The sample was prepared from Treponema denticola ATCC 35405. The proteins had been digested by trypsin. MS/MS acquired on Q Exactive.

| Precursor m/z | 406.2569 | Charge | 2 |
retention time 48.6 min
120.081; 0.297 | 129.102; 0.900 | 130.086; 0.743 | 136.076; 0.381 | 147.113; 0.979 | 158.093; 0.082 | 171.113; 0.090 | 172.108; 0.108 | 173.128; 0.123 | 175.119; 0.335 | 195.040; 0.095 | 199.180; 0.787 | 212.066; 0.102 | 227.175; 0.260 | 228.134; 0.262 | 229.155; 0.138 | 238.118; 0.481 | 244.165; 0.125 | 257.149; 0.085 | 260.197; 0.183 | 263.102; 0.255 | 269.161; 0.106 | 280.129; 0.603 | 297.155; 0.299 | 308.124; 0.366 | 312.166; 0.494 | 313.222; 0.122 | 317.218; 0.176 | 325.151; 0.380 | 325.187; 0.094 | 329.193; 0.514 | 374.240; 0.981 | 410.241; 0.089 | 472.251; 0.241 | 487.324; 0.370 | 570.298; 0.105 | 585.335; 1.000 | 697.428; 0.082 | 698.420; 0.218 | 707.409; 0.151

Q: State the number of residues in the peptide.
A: 7 residues long.

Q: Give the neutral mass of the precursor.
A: The m/z less the proton mass (1.00728), all multiplied by 2, is 810.499 Da.

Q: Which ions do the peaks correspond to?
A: 175.119 [y1] | 329.193 [y3] | 472.251 [y4] | 585.335 [y5] | 698.420 [y6] | 227.175 [b2] | 158.093 [y1-NH3] | 312.166 [y3-NH3] | 199.180 [a2]

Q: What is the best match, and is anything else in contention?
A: IILE(+14.02)PGR, probable, 90%

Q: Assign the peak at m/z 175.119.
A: Identity of m/z 175.119: y1 - the last residue (R), charge 1+.

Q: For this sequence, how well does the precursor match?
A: Since the calculated m/z is 406.2554, the error works out to +3.6 ppm.

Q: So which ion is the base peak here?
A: Ion y5 is the peak at m/z 585.335: the last 5 residues (LEPGR), charge 1+.

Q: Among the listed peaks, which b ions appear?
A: b2.